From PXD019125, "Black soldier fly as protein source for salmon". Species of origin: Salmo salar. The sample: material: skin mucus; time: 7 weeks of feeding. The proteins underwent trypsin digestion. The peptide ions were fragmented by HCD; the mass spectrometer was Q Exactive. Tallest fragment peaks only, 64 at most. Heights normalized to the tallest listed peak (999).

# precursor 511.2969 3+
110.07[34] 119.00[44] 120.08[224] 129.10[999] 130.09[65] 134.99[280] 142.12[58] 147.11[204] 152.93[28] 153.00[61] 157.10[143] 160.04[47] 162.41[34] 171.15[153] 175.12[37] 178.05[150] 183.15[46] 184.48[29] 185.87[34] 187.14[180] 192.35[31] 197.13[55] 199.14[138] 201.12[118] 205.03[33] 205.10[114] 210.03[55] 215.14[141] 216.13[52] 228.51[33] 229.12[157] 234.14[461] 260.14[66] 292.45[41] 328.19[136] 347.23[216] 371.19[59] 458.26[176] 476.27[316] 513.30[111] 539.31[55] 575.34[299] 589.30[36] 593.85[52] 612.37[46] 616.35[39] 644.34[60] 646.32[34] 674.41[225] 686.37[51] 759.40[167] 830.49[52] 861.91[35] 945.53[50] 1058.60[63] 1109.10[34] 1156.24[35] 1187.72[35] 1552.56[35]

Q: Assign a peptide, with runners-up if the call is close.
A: ITMKLDGVVVELSK 99%

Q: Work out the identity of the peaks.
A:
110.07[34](unknown) 119.00[44](unknown) 120.08[224](unknown) 129.10[999](y1-H2O) 130.09[65](y1-NH3) 134.99[280](unknown) 142.12[58](unknown) 147.11[204](y1) 152.93[28](unknown) 153.00[61](unknown) 157.10[143](internal-GV) 160.04[47](unknown) 162.41[34](unknown) 171.15[153](internal-VV-CO) 175.12[37](unknown) 178.05[150](unknown) 183.15[46](unknown) 184.48[29](unknown) 185.87[34](unknown) 187.14[180](a2) 192.35[31](unknown) 197.13[55](b2-H2O) 199.14[138](internal-VV) 201.12[118](internal-LS) 205.03[33](unknown) 205.10[114](unknown) 210.03[55](unknown) 215.14[141](b2) 216.13[52](y2-H2O) 228.51[33](unknown) 229.12[157](internal-LD) 234.14[461](y2) 260.14[66](internal-MK) 292.45[41](unknown) 328.19[136](internal-VVE) 347.23[216](y3) 371.19[59](internal-DGVV) 458.26[176](y4-H2O) 476.27[316](y4) 513.30[111](unknown) 539.31[55](unknown) 575.34[299](y5) 589.30[36](unknown) 593.85[52](y11++) 612.37[46](unknown) 616.35[39](unknown) 644.34[60](unknown) 646.32[34](unknown) 674.41[225](y6) 686.37[51](unknown) 759.40[167](b7) 830.49[52](y8) 861.91[35](unknown) 945.53[50](y9) 1058.60[63](y10) 1109.10[34](unknown) 1156.24[35](unknown) 1187.72[35](unknown) 1552.56[35](unknown)

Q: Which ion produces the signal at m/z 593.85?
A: m/z 593.85 corresponds to y11++, i.e. the last 11 residues (KLDGVVVELSK), charge 2+.

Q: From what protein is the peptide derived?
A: Mucin-5AC (LOC106587462, A0ABM3E1Z7), residues 111 to 124 (not unique: other genes encoding it, 1).

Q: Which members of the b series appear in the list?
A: b2 and b7.

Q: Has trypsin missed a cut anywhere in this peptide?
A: 1; cleavage was missed after K4.